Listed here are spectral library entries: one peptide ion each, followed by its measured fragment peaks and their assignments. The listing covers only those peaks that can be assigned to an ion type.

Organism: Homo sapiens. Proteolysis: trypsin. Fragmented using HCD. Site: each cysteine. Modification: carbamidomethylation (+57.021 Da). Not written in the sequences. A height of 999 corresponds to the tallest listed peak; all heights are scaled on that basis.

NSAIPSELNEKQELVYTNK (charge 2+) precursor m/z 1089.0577
129.103, 55 y1-H2O;
147.113, 28 y1;
174.088, 21 a2;
184.072, 38 b2-H2O;
185.056, 25 b2-NH3;
202.083, 555 b2;
245.125, 187 a3;
255.109, 102 b3-H2O;
256.093, 44 b3-NH3;
261.156, 90 y2;
273.120, 999 b3;
296.124, 25 PSE-H2O internal;
314.135, 39 PSE internal;
358.208, 46 a4;
362.204, 130 y3;
386.204, 169 b4;
427.218, 22 IPSE internal;
507.259, 21 y4-H2O;
525.267, 227 y4;
541.262, 22 PSELN internal;
624.336, 62 y5;
670.301, 49 PSELNE internal;
737.420, 22 y6;
866.462, 26 y7;
887.451, 20 y15-H2O^2;
887.948, 41 y15-NH3^2;
896.460, 405 y15^2;
953.003, 60 y16^2;
994.523, 48 y8;
1055.504, 51 b10;
1080.548, 33 precursor-NH3^2;
1122.620, 41 y9;
1365.703, 52 y11;
1478.781, 36 y12;
1652.863, 16 b15;
1694.853, 21 y14;
1773.901, 27 y15-H2O;
1774.892, 62 y15-NH3;
1791.915, 368 y15
Confidence: 99%